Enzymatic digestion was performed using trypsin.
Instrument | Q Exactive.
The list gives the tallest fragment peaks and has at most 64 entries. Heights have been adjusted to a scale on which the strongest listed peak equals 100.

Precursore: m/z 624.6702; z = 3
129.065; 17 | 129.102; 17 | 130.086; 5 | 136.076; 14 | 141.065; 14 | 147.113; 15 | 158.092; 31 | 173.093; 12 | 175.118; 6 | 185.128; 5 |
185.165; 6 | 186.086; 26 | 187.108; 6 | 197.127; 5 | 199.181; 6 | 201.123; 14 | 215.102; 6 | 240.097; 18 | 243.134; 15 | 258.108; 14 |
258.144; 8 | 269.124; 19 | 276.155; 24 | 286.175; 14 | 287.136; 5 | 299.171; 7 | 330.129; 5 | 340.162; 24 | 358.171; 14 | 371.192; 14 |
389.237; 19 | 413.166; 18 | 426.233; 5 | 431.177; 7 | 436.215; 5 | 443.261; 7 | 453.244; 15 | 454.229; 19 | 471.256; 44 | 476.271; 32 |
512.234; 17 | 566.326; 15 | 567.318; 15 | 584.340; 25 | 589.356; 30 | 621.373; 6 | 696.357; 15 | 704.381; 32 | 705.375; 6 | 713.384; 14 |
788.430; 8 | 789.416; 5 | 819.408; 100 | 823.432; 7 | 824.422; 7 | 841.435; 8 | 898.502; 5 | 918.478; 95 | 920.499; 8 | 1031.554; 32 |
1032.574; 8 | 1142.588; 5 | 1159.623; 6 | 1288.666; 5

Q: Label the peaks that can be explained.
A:
147.113,y1 +K
276.155,y2 +E
389.237,y3 +I
476.271,y4 +S
589.356,y5 +L
704.381,y6 +D
819.408,y7 +D
918.478,y8 +V
1031.554,y9 +I
1159.623,y10 +Q
1288.666,y11 +E
186.086,b2 +NA
287.136,b3 +T
358.171,b4 +A
471.256,b5 +L
584.340,b6 +L
713.384,b7 +E
841.435,b8 +Q
129.102,y1-18
130.086,y1-17
258.144,y2-18
286.175,y5-18^2+
1142.588,y10-17
269.124,b3-18
340.162,b4-18
453.244,b5-18
454.229,b5-17
566.326,b6-18
567.318,b6-17
696.357,b7-17
823.432,b8-18
824.422,b8-17
158.092,a2
443.261,a5
173.093,AT internal
185.128,AL internal
187.108,VD-28 internal
201.123,LS internal
215.102,VD internal
240.097,EQ-18 internal
243.134,LE internal
258.108,EQ internal
330.129,VDD internal
371.192,LEQ internal
431.177,DDLS internal

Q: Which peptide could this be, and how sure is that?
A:
1. NATALLEQIVDDLSIEK, 0.99